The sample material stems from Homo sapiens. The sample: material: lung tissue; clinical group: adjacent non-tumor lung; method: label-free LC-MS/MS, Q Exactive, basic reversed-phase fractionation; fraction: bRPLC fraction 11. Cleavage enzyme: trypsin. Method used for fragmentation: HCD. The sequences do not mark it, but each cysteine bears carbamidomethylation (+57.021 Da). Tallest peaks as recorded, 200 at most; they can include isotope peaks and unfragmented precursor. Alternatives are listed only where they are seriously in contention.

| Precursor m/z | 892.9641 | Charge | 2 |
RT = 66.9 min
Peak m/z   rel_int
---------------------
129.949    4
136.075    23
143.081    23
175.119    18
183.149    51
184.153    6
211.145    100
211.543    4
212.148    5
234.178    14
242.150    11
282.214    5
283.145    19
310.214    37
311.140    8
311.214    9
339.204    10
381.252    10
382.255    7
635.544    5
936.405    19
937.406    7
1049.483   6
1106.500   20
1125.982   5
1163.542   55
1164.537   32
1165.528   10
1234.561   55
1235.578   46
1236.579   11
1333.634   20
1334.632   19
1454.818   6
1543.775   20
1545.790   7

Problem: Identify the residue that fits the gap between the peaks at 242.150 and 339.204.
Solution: Measured gap 97.054 versus residue mass 97.053: a match to proline (P).

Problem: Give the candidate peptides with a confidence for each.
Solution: [Carbamyl]-VVPLVAGGICQCLAER
Reliability: 0.99

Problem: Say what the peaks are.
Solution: {"143.081": "b1", "175.119": "y1", "183.149": "internal PL-28", "184.153": "internal PL-28 isotope", "211.145": "internal PL", "212.148": "internal PL isotope", "242.150": "b2", "310.214": "internal VPL", "311.214": "internal VPL isotope", "339.204": "b3", "381.252": "internal PLVA", "936.405": "y7", "937.406": "y7 isotope", "1049.483": "y8", "1106.500": "y9", "1163.542": "y10", "1164.537": "y10 isotope", "1234.561": "y11", "1333.634": "y12", "1334.632": "y12 isotope", "1543.775": "y14"}

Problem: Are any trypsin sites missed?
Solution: None.

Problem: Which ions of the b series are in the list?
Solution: b1, b2 and b3.

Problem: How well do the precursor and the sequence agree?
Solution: m/z calculated: 892.9609. Resulting error: +3.5 ppm.